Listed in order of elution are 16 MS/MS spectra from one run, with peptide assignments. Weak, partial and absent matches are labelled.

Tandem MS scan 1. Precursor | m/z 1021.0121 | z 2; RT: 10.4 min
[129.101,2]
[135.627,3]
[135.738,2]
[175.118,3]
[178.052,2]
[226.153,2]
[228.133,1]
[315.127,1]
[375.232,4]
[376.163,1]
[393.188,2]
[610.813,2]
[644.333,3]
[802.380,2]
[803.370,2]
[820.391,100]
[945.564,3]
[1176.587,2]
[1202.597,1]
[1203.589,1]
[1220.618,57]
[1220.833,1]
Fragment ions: no ion series assigned
Call: no reliable match

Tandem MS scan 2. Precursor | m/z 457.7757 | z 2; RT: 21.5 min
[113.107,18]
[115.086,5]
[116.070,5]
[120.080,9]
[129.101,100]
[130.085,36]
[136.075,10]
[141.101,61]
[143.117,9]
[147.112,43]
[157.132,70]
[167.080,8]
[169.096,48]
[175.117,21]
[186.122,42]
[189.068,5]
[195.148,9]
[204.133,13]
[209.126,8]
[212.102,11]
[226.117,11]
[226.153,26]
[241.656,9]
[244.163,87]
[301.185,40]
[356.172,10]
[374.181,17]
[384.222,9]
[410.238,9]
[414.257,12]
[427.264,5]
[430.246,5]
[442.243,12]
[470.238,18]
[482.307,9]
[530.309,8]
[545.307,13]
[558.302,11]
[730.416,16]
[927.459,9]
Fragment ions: y1-H2O (129.101), y2 (244.163), a2 (157.132), y1 (147.112), y1-NH3 (130.085), y2-H2O (226.153), internal K(cam)GM (374.181), y6 (730.416), y5 (545.307), b5 (558.302), b4-NH3 (410.238), a5 (530.309), b4 (427.264)
Call: AIK(cam)GMLPK, probability 50%; alternatively (cam)-AIKGMLPK, probability 25%; alternatively something unlisted, probability 25%

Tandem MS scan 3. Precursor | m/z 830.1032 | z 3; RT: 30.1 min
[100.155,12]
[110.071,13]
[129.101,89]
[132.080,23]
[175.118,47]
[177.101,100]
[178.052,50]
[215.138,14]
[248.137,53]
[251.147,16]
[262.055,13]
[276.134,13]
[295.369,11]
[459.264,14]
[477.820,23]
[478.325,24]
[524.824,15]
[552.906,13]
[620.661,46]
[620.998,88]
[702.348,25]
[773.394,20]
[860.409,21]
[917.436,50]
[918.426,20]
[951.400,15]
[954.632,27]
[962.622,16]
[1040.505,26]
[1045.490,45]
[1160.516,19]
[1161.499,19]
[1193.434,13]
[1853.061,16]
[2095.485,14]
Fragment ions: y9 (917.436), y1 (175.118), y11 (1045.490), y6 (702.348), y8 (860.409), y7 (773.394), y12 (1160.516), y4 (459.264)
Call: KVVITKDETTIVDGAGSADQVQGR at M+1, probability 90%
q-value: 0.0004

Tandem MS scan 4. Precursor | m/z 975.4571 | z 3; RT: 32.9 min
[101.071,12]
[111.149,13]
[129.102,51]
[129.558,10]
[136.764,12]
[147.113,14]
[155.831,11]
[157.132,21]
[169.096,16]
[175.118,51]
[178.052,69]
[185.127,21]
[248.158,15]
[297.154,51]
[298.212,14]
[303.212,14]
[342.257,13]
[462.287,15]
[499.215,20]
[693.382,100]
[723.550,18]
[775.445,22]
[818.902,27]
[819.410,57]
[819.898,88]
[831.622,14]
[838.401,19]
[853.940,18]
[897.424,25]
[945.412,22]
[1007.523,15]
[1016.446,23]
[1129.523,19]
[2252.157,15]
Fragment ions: y1-H2O (129.102), y19++ (897.424), b10 (1016.446), b9 (945.412), b11 (1129.523), y2 (248.158), y4 (462.287), y11 (1007.523), y1 (147.113)
Call: SDEAKDEAVAIPAQ(deam)SDGTESTSAGAATLTK at M+2, probability 55%; alternatively something unlisted, probability 45%

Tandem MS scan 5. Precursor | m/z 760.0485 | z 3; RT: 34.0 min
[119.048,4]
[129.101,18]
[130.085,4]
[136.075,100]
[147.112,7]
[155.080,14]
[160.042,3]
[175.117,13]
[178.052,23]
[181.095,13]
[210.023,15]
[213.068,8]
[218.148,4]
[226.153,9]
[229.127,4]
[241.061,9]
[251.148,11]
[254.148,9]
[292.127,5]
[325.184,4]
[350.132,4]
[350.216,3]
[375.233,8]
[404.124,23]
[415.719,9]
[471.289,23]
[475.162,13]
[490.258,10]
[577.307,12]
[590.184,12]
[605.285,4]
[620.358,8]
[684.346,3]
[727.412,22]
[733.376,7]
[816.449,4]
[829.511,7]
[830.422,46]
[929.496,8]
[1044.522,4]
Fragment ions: imm Y (136.075), y5 (471.289), y1-H2O (129.101), internal PGV (254.148), y1 (147.112), b2 (292.127), y2 (218.148), internal PGVA (325.184), y1-NH3 (130.085)
Call: YQQNQGTTGRNNVTLMPGVAK at M+1, probability 85%; alternatively something unlisted, probability 15%
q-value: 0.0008

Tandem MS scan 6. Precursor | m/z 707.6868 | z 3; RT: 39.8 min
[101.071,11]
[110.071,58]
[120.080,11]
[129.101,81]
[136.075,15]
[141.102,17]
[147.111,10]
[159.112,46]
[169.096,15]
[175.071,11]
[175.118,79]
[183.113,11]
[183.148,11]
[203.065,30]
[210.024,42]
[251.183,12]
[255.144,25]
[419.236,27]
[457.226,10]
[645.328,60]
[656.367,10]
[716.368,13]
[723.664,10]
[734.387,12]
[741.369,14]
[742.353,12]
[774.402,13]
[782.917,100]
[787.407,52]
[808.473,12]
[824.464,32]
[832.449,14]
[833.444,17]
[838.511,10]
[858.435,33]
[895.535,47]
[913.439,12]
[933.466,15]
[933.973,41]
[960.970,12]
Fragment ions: y1 (175.118), y5 (645.328), imm H (110.071), y7 (787.407), a2 (159.112), y8 (858.435), y3 (419.236), y2-NH3 (255.144), b2-H2O (169.096), y6 (716.368), imm Q (101.071), imm F (120.080)
Call: SVQSHPAAQQDLAAAPEFPR at M+1, probability 90%
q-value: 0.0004

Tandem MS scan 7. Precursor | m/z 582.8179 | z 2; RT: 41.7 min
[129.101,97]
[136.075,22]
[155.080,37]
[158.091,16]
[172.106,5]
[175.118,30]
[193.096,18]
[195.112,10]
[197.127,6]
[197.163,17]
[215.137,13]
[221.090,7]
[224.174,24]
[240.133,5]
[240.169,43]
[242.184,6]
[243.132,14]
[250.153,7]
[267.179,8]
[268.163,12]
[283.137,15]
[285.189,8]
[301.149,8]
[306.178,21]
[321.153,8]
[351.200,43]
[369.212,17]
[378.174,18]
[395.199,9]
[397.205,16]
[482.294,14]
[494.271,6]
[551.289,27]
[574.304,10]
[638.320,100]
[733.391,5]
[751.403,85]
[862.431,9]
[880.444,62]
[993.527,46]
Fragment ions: y6 (638.320), y7 (751.403), y8 (880.444), y9 (993.527), y1 (175.118), y5 (551.289), imm Y (136.075), y3-NH3 (378.174), internal GY-CO (193.096), b3-NH3 (397.205), y1-NH3 (158.091), internal LE (243.132), internal LE-CO (215.137), b2-NH3 (268.163), prec-NH3++ (574.304), y3 (395.199), y8-H2O (862.431), y2-NH3 (321.153), b2 (285.189), b2-H2O (267.179), internal SGVG (301.149), internal GY (221.090), y4 (494.271), b1 (172.106), y7-H2O (733.391)
Call: (carb)-KLEISGVGYR, probability 90%
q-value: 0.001

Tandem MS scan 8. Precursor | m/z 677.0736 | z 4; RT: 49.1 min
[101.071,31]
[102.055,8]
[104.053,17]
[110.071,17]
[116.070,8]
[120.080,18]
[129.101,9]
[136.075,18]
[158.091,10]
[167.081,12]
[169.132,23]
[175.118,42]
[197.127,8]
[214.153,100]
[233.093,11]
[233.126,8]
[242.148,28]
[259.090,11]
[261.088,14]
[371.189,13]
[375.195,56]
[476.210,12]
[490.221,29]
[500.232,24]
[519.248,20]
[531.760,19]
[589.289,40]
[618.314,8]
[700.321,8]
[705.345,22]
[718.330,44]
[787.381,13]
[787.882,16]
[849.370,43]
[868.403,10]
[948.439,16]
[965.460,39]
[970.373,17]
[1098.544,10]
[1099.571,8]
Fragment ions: a2 (214.153), y3 (375.195), y6 (718.330), y7 (849.370), y1 (175.118), y5 (589.289), a1 (101.071), y4 (490.221), b2 (242.148), b4 (500.232), imm Y (136.075), imm M (104.053), imm H (110.071), b13++ iso1 (787.882), y8 (948.439), internal ME (261.088), b3 (371.189), b13++ (787.381), internal PTYN (476.210), internal EE (259.090), internal ME-CO (233.093), b9 (1098.544), y1-NH3 (158.091), imm E (102.055), y6-H2O (700.321)
Call: (cam)-AIEEIGKYHPTYNPSVMEVDAER, probability 75%; alternatively something unlisted, probability 25%

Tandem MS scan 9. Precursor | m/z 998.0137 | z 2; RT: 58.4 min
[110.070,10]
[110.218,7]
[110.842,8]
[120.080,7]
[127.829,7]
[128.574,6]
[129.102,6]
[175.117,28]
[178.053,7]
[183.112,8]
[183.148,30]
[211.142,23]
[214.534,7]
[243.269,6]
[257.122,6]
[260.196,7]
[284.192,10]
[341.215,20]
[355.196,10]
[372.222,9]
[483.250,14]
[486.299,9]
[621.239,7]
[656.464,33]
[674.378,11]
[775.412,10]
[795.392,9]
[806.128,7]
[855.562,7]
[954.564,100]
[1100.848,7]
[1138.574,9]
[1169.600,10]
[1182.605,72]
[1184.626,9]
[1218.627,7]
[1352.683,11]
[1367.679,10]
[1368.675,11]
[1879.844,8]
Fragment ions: y10 (1182.605), y1 (175.117), internal PLSGQ (483.250), y6 (674.378), y12 iso1 (1368.675), internal PLSG (355.196), y12 (1367.679), y3-NH3 (372.222), y4 (486.299), b2-H2O (183.112), imm F (120.080)
Call: VTEPLSGQPFYTTSPTIR at M+1, probability 90%
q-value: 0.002

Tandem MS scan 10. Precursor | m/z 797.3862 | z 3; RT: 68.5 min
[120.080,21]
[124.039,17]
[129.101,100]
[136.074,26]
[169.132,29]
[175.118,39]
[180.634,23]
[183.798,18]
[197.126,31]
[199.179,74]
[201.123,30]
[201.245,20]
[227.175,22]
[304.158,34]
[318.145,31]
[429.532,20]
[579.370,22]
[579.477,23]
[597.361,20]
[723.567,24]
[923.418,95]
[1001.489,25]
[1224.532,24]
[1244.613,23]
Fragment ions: y16++ (923.418), a2 (199.179), y1 (175.118), y2 (304.158), internal LGM(ox) (318.145), y8 (1001.489), y10 (1244.613), b2 (227.175)
Call: LLGM(ox)LPGMGQMKDQINNLDER at M+1, probability 85%; alternatively something unlisted, probability 15%
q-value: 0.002

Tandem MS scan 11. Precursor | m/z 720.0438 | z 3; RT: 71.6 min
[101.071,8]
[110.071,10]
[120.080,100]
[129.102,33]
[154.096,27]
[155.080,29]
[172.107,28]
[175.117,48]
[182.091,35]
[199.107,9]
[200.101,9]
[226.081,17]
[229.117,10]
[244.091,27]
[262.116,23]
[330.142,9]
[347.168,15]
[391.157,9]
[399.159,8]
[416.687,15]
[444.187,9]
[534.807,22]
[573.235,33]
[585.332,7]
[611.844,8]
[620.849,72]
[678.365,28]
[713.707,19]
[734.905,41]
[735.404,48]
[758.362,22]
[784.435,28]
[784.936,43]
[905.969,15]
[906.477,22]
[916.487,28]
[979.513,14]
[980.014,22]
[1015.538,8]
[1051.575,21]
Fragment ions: imm F (120.080), y11++ (620.849), y13++ iso1 (735.404), y1 (175.117), y14++ iso1 (784.936), y13++ (734.905), b2-H2O (182.091), y14++ (784.435), a2 (172.107), y12++ (678.365), internal NE (244.091), internal FN (262.116), y17++ iso1 (980.014), y9++ (534.807), y9-NH3 (1051.575), prec-H2O+++ (713.707), internal NE-H2O (226.081), b3 (347.168), y17++ (979.513), internal EV (229.117), b2 (200.101), internal TP (199.107), b3-NH3 (330.142), b4-NH3 (444.187), internal FNE (391.157), a1 (101.071), y11-H2O++ (611.844), y10++ (585.332)
Call: QAFNEVLDATPEEVRLGIR at M+1, probability 98%
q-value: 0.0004

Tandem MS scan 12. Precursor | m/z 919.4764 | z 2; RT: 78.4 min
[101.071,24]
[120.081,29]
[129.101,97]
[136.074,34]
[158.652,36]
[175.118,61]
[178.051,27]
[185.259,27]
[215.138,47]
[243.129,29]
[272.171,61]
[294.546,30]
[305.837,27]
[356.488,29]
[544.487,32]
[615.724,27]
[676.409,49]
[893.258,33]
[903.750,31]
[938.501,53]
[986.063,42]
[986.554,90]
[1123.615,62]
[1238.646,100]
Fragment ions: y11 (1238.646), y10 (1123.615), y1 (175.118), y8 (938.501), y6 (676.409), a2 (215.138), imm F (120.081), b2 (243.129)
Call: LEGDALDGKFDAFVLAR at M+1, probability 90%
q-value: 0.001

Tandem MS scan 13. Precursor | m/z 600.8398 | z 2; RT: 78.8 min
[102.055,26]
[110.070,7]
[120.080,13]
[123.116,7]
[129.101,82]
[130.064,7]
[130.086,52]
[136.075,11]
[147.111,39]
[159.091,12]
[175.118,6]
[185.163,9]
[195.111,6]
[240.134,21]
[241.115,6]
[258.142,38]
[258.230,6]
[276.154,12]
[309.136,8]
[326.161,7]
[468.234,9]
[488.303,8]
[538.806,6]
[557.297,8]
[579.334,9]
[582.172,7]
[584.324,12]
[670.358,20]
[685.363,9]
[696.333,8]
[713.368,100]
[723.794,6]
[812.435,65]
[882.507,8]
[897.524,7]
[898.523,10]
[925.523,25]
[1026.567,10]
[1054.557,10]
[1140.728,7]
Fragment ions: b5 (713.368), y1-H2O (129.101), b6 (812.435), y1-NH3 (130.086), y1 (147.111), y2-H2O (258.142), imm E (102.055), b7 (925.523), y2 (276.154), b4 (584.324), imm W (159.091), b8 (1054.557), a8 (1026.567), b3-NH3 (468.234), y4 (488.303), b5-NH3 (696.333), a7 (897.524)
Call: (carb)-WRVVEVLEK, probability 75%; alternatively something unlisted, probability 25%

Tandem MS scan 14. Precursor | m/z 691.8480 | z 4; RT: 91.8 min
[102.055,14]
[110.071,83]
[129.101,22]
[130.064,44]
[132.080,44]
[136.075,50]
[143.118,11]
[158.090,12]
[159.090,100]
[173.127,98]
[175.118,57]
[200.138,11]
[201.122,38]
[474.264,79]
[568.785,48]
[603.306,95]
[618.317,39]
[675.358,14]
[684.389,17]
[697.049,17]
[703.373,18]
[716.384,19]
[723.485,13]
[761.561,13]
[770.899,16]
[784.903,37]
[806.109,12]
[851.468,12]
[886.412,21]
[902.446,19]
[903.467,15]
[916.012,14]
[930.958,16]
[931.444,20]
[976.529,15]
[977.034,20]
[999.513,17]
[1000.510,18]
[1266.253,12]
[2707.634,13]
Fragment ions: imm W (159.090), internal SI-CO (173.127), y5 (603.306), imm H (110.071), y4 (474.264), y1 (175.118), imm Y (136.075), b10++ (568.785), b11++ (618.317), internal SI (201.122), b14++ (784.903), b8 (886.412), y6 (716.384), b9 iso1 (1000.510), b13++ (703.373), b9 (999.513), b16++ (930.958), imm E (102.055), y1-NH3 (158.090)
Call: TSSIPREDLHVLGYYEWLEGLER at M+2, probability 99%
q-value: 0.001

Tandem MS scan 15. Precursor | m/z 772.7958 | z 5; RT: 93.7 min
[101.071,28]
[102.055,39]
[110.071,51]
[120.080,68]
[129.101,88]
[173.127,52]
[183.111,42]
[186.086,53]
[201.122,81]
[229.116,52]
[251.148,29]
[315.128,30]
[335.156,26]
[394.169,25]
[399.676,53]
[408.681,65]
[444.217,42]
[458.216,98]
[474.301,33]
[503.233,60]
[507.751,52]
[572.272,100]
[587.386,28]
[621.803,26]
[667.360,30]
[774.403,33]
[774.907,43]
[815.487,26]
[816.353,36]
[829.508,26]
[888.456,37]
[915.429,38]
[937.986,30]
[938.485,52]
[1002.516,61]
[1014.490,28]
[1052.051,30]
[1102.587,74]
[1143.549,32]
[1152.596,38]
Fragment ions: b10++ (572.272), b8++ (458.216), y1-H2O (129.101), internal VT (201.122), y19++ (1102.587), b7++ (408.681), y17++ (1002.516), b4 (503.233), internal GQ (186.086), b7-H2O++ (399.676), y16++ iso1 (938.485), internal ID (229.116), b9++ (507.751), internal VT-CO (173.127), imm H (110.071), y13++ iso1 (774.907), internal VT-H2O (183.111), imm E (102.055), b8 (915.429), y15++ (888.456), b7 (816.353), y13++ (774.403), b10 (1143.549), internal GQE (315.128), y18++ (1052.051), y11++ (667.360), y16++ (937.986), b2 (251.148), b9 (1014.490), imm Q (101.071), b11++ (621.803), b6-H2O++ (335.156)
Call: HIDHPSEVVEVGQEVTVEVLDVDMDRERVSLSLK at M+1, probability 90%
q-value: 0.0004

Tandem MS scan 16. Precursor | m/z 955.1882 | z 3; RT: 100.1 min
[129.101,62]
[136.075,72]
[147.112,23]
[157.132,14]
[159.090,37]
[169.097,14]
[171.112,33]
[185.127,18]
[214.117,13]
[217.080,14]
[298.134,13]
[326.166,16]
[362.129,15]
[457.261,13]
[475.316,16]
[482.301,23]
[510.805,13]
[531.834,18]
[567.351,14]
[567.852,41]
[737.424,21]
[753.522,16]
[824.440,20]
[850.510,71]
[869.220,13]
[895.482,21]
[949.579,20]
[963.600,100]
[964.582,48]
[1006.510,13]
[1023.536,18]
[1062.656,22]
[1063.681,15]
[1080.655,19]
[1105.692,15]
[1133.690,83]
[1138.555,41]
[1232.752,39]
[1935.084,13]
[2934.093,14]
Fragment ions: b9 (963.600), b11 (1133.690), imm Y (136.075), b8 (850.510), y1-H2O (129.101), b11++ iso1 (567.852), y10 (1138.555), b12 (1232.752), internal VA (171.112), y1 (147.112), b9++ (482.301), b10 (1062.656), y8 (895.482), b7 (737.424), y7 (824.440), y9 (1023.536), b2 (185.127), b10++ (531.834), internal PDL (326.166), y4 (475.316), b11++ (567.351), a2 (157.132), internal SE (217.080), y9-NH3 (1006.510)
Call: IAALRPDLIVAVYSEIDQAAYDKLSK at M+1, probability 99%
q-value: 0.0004

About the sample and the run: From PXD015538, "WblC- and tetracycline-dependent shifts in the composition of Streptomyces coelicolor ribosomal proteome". Origin (species): Streptomyces coelicolor A3(2). Experimental condition: strain: A3(2); material: 70S ribosome fraction; genotype: wild type; treatment: untreated. Digest: trypsin. Mass spectrometer Q Exactive, fragmentation HCD.